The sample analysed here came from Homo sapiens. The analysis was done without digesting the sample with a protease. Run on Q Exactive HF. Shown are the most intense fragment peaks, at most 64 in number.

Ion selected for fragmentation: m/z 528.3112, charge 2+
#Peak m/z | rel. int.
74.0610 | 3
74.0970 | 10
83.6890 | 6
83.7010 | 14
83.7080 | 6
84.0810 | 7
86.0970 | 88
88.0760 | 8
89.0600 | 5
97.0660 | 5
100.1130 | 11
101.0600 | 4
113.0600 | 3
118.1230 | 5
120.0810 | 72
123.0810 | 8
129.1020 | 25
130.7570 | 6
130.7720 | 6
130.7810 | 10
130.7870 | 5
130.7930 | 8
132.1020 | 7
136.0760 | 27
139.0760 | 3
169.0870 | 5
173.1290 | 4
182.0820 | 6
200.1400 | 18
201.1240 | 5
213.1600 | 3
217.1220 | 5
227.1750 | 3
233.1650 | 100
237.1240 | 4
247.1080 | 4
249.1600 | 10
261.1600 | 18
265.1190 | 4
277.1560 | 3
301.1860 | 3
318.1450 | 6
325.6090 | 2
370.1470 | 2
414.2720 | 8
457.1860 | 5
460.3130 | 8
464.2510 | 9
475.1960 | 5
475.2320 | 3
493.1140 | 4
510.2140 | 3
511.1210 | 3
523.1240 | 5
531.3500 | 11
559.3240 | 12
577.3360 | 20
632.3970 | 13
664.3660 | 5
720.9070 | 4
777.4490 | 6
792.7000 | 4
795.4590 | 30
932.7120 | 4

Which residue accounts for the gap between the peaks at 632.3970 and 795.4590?
Taking the difference yields 163.0620, in agreement with tyrosine (Y), residue mass 163.0633.

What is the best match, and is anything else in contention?
- FIYTAKLSL (99%)

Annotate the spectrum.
{"74.0610": "imm(T)", "84.0810": "imm(K-NH3)", "86.0970": "imm(L/I)", "120.0810": "imm(F)", "132.1020": "y1+", "136.0760": "imm(Y)", "200.1400": "internal AK", "201.1240": "y2-H2O+", "233.1650": "a2+", "237.1240": "internal YT-CO", "247.1080": "internal YT-H2O", "249.1600": "internal IY-CO", "261.1600": "b2+", "265.1190": "internal YT", "277.1560": "internal IY", "301.1860": "internal TAK", "414.2720": "internal TAKL", "460.3130": "y4+", "464.2510": "internal YTAK", "531.3500": "y5+", "632.3970": "y6+", "777.4490": "y7-H2O+", "795.4590": "y7+"}

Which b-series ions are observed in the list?
b2.

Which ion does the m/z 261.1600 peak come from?
m/z 261.1600 is assigned as b2+, that is, the first 2 residues (FI), charge 1+.